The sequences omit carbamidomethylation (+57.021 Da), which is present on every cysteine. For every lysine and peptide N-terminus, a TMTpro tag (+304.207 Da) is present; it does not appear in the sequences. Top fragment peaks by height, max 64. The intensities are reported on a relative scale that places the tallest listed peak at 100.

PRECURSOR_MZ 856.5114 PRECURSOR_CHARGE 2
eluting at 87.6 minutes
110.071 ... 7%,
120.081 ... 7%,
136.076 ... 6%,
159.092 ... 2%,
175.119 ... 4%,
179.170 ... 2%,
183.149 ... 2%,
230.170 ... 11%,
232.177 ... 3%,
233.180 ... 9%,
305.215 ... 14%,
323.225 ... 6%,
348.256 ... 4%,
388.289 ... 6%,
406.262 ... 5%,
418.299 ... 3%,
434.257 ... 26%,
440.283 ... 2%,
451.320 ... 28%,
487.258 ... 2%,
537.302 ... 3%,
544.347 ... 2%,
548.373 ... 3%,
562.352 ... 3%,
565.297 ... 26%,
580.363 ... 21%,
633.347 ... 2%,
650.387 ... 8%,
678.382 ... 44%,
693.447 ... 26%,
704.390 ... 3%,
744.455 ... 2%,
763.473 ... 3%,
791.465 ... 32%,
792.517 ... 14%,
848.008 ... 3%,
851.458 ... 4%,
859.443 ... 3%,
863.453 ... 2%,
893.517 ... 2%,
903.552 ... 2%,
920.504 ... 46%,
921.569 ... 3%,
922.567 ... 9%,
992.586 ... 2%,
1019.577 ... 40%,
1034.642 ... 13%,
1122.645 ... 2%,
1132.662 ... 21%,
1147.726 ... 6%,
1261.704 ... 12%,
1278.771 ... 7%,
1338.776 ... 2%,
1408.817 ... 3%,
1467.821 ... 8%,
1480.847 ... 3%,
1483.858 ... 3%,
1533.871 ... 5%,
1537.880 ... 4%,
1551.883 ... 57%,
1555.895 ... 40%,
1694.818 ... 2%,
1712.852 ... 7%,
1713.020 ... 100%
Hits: {"EMLIEVIEK": "99%"}
Calculated monoisotopic mass: 1711.0087 Da
Precursor mass error: -0.3 ppm
Explained intensity: 53%
Cleavages seen: 8 of 8
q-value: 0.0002
Measured neutral mass: 1711.008 Da
Order taken from the database: none
Peaks accounted for:
110.071 ... 7% [?],
120.081 ... 7% [?],
136.076 ... 6% [?],
159.092 ... 2% [?],
175.119 ... 4% [?],
179.170 ... 2% [?],
183.149 ... 2% [?],
230.170 ... 11% [?],
232.177 ... 3% [?],
233.180 ... 9% [?],
305.215 ... 14% [cleaved tag],
323.225 ... 6% [?],
348.256 ... 4% [?],
388.289 ... 6% [?],
406.262 ... 5% [a(1)],
418.299 ... 3% [?],
434.257 ... 26% [b(1)],
440.283 ... 2% [?],
451.320 ... 28% [y(1)],
487.258 ... 2% [internal MLIE],
537.302 ... 3% [a(2)],
544.347 ... 2% [?],
548.373 ... 3% [?],
562.352 ... 3% [y(2)-H2O],
565.297 ... 26% [b(2)],
580.363 ... 21% [y(2)],
633.347 ... 2% [?],
650.387 ... 8% [a(3)],
678.382 ... 44% [b(3)],
693.447 ... 26% [y(3)],
704.390 ... 3% [?],
744.455 ... 2% [?],
763.473 ... 3% [a(4)],
791.465 ... 32% [b(4)],
792.517 ... 14% [y(4)],
848.008 ... 3% [?],
851.458 ... 4% [?],
859.443 ... 3% [?],
863.453 ... 2% [?],
893.517 ... 2% [?],
903.552 ... 2% [y(5)-H2O],
920.504 ... 46% [b(5)],
921.569 ... 3% [?],
922.567 ... 9% [?],
992.586 ... 2% [?],
1019.577 ... 40% [b(6)],
1034.642 ... 13% [y(6)],
1122.645 ... 2% [?],
1132.662 ... 21% [b(7)],
1147.726 ... 6% [y(7)],
1261.704 ... 12% [b(8)],
1278.771 ... 7% [y(8)],
1338.776 ... 2% [?],
1408.817 ... 3% [?],
1467.821 ... 8% [?],
1480.847 ... 3% [?],
1483.858 ... 3% [?],
1533.871 ... 5% [?],
1537.880 ... 4% [?],
1551.883 ... 57% [?],
1555.895 ... 40% [?],
1694.818 ... 2% [?],
1712.852 ... 7% [?],
1713.020 ... 100% [?]

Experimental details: The biological material was derived from Rattus norvegicus. Sample details: material: hippocampus; time: aged (70 weeks old at start); tmt mix: ethanol gavage and water gavage rats; fraction: 1. The enzyme used for digestion was trypsin. Mass spectrometer: Q Exactive HF.